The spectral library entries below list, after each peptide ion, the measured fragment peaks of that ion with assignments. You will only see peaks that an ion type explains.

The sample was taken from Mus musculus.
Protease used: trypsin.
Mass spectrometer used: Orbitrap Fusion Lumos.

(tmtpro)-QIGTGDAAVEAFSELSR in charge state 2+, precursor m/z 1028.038
[175.118,0.349] <y1> | [305.213,0.200] <whole tag> | [375.234,0.151] <y3>
[433.272,1.000] <b1> | [518.359,0.094] <a2> | [546.354,0.299] <b2>
[591.306,0.093] <y5> | [603.376,0.133] <b3> | [704.425,0.078] <b4>
[809.412,0.283] <y7> | [876.469,0.188] <b6> | [1018.544,0.154] <b8>
[1108.566,0.090] <y10> | [1179.593,0.668] <y11> | [1492.683,0.082] <y15-17>
[1509.705,0.123] <y15> | [1622.799,0.083] <y16>
Estimated probability: 99%

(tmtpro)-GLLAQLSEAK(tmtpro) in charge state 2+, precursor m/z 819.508
[305.214,0.531] <whole tag> | [362.235,0.597] <b1> | [447.324,0.263] <a2>
[451.319,0.859] <y1> | [475.320,0.776] <b2> | [522.357,0.596] <y2>
[560.410,0.199] <a3> | [588.404,1.000] <b3> | [651.400,0.274] <y3>
[659.441,0.764] <b4> | [738.432,0.652] <y4> | [787.499,0.768] <b5>
[851.516,0.426] <y5> | [900.584,0.493] <b6> | [979.572,0.229] <y6>
[987.614,0.209] <b7> | [1050.613,0.378] <y7> | [1116.657,0.310] <b8>
[1187.692,0.243] <b9>
Estimated probability: 99%

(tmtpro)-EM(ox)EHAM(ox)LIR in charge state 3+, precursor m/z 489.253
[110.071,0.805] <imm. H> | [158.092,0.090] <y1-17> | [175.119,0.615] <y1>
[288.202,0.090] <y2> | [305.214,0.153] <whole tag> | [401.286,0.156] <y3>
[406.261,0.133] <a1> | [434.256,0.382] <b1> | [484.323,0.545] <y4-64>
[517.292,0.132] <b2-64> | [548.320,0.081] <y4> | [555.360,1.000] <y5-64>
[581.292,0.126] <b2> | [646.334,0.595] <b3-64> | [682.338,0.076] <a3>
[692.418,0.495] <y6-64> | [710.332,0.201] <b3> | [756.415,0.071] <y6>
[783.394,0.378] <b4-64> | [819.397,0.229] <a4> | [847.393,0.202] <b4>
[854.431,0.102] <b5-64> | [918.430,0.125] <b5> | [968.491,0.068] <y8-64>
[1001.467,0.150] <b6-64> | [1065.463,0.080] <b6>
Estimated probability: 99%

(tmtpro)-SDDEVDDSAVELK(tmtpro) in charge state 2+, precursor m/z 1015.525
[305.214,0.319] <whole tag> | [364.250,0.109] <a1> | [392.246,0.236] <b1>
[451.320,0.997] <y1> | [507.273,0.572] <b2> | [564.404,0.601] <y2>
[622.301,1.000] <b3> | [693.447,0.352] <y3> | [751.345,0.423] <b4>
[792.516,0.208] <y4> | [850.409,0.178] <b5> | [950.585,0.382] <y6>
[965.440,0.282] <b6> | [1006.523,0.130] <parent-18^2+> | [1065.606,0.274] <y7>
[1080.463,0.603] <b7> | [1167.504,0.174] <b8> | [1180.627,0.122] <y8>
[1238.534,0.312] <b9> | [1337.605,0.299] <b10> | [1408.745,0.387] <y10>
[1466.649,0.315] <b11> | [1523.780,0.143] <y11> | [1579.731,0.169] <b12>
Estimated probability: 99%

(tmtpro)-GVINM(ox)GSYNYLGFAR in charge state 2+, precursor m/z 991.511
[136.077,0.358] <imm. Y> | [175.119,0.728] <y1> | [305.215,0.362] <whole tag>
[362.236,0.885] <b1> | [433.310,0.595] <a2> | [450.247,0.333] <y4>
[461.305,1.000] <b2> | [546.393,0.274] <a3> | [574.387,0.499] <b3>
[660.438,0.281] <a4> | [688.432,0.302] <b4> | [771.468,0.194] <b5-64>
[840.439,0.204] <y7> | [1003.499,0.325] <y8> | [1090.528,0.181] <y9>
[1147.552,0.857] <y10> | [1230.592,0.331] <y11-64> | [1344.637,0.626] <y12-64>
[1457.719,0.517] <y13-64> | [1789.877,0.201] <b14-18>
Estimated probability: 99%